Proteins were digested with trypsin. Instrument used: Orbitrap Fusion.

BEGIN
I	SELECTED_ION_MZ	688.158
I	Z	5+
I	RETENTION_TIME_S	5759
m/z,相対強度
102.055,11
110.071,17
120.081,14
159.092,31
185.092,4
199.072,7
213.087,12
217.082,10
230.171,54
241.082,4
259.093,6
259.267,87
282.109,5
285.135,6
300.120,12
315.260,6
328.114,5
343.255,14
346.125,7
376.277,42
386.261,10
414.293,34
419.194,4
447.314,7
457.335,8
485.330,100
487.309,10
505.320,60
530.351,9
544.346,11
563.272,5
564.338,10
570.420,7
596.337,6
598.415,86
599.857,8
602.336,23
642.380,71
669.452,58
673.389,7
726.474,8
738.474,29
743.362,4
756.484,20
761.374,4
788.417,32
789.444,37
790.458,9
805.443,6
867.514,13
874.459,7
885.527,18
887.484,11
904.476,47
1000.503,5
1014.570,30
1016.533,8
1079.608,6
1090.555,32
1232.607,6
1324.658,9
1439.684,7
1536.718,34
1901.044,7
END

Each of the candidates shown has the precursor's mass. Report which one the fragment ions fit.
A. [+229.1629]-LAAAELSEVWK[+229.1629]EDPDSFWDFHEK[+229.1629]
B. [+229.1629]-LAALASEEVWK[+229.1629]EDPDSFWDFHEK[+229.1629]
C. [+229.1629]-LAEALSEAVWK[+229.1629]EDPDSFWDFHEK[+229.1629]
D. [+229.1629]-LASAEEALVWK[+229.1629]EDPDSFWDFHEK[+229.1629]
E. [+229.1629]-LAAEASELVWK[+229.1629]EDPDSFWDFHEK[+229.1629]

[+229.1629]-LAALASEEVWK[+229.1629]EDPDSFWDFHEK[+229.1629], listed as B. Matched b and y ions per candidate: 15 for A, 17 for B, 13 for C, 13 for D and 14 for E.

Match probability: 0.99
Fragment annotation: immonium E = 102.055; immonium H = 110.071; immonium F = 120.081; immonium W = 159.092; internal DP-CO = 185.092; internal SE-H2O = 199.072; internal DP = 213.087; internal SE = 217.082; intact tag = 230.171; internal EE-H2O = 241.082; internal EE = 259.093; internal PDS-H2O = 282.109; internal FH = 285.135; internal PDS = 300.120; a(1) = 315.260; internal DPD = 328.114; b(1) = 343.255; internal SEE = 346.125; y(1) = 376.277; b(2) = 414.293; a(3) = 457.335; b(3) = 485.330; y(2)-H2O = 487.309; y(2) = 505.320; internal WK[+229.1629] = 544.346; a(4) = 570.420; b(4) = 598.415; internal K[+229.1629]ED = 602.336; y(3) = 642.380; b(5) = 669.452; internal WK[+229.1629]E = 673.389; b(6)-H2O = 738.474; b(6) = 756.484; internal WK[+229.1629]ED = 788.417; y(4) = 789.444; b(7)-H2O = 867.514; b(7) = 885.527; y(5) = 904.476; b(8) = 1014.570; y(6) = 1090.555; y(8) = 1324.658; y(9) = 1439.684; b(13) = 1901.044